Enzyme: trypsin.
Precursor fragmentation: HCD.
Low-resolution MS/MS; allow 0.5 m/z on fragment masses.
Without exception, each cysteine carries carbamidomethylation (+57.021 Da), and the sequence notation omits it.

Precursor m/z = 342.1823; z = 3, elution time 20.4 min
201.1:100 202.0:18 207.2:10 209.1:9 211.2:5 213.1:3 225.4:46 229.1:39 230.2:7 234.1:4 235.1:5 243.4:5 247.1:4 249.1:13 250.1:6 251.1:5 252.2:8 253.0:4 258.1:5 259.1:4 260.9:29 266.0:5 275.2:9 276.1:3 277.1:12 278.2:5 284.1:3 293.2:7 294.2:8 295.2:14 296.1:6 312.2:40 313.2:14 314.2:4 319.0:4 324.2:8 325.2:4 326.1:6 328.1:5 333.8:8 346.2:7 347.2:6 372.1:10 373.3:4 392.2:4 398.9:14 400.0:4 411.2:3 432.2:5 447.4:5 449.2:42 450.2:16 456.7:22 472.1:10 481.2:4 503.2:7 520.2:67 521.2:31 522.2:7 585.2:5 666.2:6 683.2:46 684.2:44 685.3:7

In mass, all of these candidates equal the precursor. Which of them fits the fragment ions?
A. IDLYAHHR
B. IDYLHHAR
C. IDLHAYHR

Answer: A

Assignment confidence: confident
Ion assignments:
201.1 a(2)
225.4 y(3)(2+)
229.1 b(2)
260.9 y(4)(2+)
294.2 y(2)-18
295.2 y(2)-17
312.2 y(2)
324.2 b(3)-18
398.9 y(6)(2+)
449.2 y(3)
450.2 y(3)+i
456.7 y(7)(2+)
520.2 y(4)
521.2 y(4)+i